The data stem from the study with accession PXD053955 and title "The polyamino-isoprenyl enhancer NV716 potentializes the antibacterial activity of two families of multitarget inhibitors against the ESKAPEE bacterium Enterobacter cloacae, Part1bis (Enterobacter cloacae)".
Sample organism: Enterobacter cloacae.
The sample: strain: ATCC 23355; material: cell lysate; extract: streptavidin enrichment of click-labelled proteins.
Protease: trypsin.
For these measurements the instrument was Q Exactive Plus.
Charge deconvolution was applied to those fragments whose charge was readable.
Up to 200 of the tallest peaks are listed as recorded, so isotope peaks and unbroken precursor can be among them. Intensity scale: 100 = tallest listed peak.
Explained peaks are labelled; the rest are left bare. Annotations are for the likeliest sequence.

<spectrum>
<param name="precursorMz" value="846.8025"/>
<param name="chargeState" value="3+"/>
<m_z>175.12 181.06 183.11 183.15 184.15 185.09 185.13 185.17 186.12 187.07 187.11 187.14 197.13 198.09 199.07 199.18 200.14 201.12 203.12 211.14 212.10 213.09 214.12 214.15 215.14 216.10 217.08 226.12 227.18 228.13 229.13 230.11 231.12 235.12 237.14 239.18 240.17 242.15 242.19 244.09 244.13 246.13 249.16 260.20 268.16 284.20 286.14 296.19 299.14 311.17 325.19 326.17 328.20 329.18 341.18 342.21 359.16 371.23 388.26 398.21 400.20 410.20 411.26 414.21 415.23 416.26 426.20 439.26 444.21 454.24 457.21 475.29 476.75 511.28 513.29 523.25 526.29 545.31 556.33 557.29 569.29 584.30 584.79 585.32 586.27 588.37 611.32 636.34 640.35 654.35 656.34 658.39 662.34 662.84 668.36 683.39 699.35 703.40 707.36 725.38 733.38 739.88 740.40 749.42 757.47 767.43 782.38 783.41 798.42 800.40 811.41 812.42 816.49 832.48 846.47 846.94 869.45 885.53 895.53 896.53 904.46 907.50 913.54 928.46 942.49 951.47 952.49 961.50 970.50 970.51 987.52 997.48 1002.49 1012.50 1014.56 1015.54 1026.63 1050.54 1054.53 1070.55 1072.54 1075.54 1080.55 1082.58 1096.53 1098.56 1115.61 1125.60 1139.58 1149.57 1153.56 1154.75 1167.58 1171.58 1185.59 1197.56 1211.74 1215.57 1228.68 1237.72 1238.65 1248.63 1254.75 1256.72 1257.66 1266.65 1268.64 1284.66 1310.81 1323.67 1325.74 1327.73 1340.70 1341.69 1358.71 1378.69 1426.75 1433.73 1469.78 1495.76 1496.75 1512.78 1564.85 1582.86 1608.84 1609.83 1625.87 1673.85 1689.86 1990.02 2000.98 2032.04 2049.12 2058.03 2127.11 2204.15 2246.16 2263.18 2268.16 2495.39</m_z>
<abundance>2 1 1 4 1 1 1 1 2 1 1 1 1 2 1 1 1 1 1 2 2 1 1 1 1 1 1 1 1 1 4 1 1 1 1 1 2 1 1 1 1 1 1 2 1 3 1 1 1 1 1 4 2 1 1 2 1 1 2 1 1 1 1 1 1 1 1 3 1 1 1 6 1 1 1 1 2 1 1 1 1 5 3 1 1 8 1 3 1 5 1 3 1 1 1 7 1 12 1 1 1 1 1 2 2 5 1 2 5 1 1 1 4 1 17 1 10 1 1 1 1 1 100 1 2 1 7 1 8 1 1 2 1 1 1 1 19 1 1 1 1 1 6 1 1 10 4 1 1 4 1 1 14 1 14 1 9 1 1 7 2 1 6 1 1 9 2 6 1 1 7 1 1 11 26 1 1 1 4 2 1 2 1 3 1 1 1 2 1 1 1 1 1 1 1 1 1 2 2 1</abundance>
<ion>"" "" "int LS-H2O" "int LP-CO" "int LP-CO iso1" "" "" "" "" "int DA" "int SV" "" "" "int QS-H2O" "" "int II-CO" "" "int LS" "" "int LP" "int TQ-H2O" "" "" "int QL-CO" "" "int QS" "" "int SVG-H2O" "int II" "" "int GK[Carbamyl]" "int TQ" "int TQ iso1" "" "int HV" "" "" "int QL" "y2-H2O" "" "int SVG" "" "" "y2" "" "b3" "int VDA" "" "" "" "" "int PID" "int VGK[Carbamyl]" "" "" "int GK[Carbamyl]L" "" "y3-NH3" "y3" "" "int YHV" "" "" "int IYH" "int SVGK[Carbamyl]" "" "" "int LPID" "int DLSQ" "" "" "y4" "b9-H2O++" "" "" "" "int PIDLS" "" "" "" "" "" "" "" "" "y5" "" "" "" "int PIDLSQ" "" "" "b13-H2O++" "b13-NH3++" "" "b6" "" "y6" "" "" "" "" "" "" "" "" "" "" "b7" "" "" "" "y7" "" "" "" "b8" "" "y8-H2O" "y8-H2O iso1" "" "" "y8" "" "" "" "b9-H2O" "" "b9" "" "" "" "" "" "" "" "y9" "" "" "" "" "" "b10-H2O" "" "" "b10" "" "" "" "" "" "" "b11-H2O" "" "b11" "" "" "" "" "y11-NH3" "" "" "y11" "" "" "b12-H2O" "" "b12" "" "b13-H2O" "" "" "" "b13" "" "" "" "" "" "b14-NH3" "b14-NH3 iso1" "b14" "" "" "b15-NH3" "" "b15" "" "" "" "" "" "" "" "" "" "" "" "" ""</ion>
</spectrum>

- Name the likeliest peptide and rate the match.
  GIIYHVDATQSVGK[Carbamyl]LPIDLSQLK
Chance of being right: 90%